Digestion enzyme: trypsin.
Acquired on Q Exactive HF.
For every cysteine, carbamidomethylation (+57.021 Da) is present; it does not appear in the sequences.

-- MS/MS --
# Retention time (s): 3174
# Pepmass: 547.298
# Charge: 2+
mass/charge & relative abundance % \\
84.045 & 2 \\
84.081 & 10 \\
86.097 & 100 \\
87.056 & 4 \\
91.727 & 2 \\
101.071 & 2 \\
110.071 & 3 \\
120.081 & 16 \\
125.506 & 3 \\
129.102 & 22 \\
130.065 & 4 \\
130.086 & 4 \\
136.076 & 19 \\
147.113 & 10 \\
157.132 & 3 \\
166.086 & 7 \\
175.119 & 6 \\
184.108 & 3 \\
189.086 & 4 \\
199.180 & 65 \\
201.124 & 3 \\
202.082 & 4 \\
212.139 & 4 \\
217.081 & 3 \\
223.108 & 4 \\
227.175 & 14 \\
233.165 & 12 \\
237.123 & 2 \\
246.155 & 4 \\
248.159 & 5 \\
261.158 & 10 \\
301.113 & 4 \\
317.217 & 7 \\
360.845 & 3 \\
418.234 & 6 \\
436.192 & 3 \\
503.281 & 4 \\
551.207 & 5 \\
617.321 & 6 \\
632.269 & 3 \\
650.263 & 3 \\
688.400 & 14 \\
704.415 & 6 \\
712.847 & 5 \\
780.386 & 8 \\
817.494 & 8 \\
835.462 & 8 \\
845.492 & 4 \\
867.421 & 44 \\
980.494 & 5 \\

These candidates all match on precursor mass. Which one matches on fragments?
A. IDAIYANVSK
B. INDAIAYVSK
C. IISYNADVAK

Choice C, IISYNADVAK. b and y ions matched to peaks: 2 for A, 2 for B and 8 for C.

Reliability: 0.99
Peak identities: Imm-K-NH3 84.081; Imm-L/I 86.097; Imm-N 87.056; y1-H2O 129.102; y1-NH3 130.086; Imm-Y 136.076; y1 147.113; a2 199.180; y2-NH3 201.124; b2 227.175; NAD internal 301.113; y3 317.217; y5 503.281; y6 617.321; y7 780.386; y8 867.421; y9 980.494